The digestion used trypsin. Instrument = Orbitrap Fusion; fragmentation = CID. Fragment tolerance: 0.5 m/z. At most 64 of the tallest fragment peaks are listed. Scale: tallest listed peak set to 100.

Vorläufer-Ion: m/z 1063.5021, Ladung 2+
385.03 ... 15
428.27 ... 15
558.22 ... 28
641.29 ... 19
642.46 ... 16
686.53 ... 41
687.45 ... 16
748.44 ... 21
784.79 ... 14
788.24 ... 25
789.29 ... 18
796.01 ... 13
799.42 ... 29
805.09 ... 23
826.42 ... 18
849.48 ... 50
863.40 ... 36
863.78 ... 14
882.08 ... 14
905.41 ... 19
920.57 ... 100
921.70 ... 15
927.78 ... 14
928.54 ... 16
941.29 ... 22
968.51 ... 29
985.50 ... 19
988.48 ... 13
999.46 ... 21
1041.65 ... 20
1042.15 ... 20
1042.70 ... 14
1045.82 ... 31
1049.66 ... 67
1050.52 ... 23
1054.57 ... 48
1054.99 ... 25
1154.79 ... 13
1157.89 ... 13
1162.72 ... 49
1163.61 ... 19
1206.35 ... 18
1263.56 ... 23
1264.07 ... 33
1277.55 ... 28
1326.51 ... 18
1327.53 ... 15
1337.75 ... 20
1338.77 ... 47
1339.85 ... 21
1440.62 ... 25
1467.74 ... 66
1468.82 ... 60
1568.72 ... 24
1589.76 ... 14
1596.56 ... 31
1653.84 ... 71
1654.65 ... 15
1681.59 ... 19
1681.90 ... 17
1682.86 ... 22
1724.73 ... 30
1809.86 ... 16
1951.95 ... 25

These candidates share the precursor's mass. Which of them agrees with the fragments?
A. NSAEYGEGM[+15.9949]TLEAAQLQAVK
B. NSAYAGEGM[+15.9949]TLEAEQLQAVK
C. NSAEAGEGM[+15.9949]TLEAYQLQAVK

Best fit: C
The b and y ion matches total 9 for A, 7 for B and 19 for C.

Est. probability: 99%
Peak identities: b4-NH3 = 385.03, y4-NH3 = 428.27, b7-H2O = 641.29, y6 = 686.53, y6 isotope = 687.45, y7 = 849.48, b9 = 863.40, y8 = 920.57, y8 isotope = 921.70, y17++ = 927.78, y9 = 1049.66, y9 isotope = 1050.52, precursor-H2O++ = 1054.57, y10 = 1162.72, y10 isotope = 1163.61, b13 = 1277.55, b14 = 1440.62, y13 = 1467.74, y13 isotope = 1468.82, b15 = 1568.72, y15 = 1653.84, y15 isotope = 1654.65, b16 = 1681.90, b16 isotope = 1682.86, y16 = 1724.73, b17 = 1809.86, a19 = 1951.95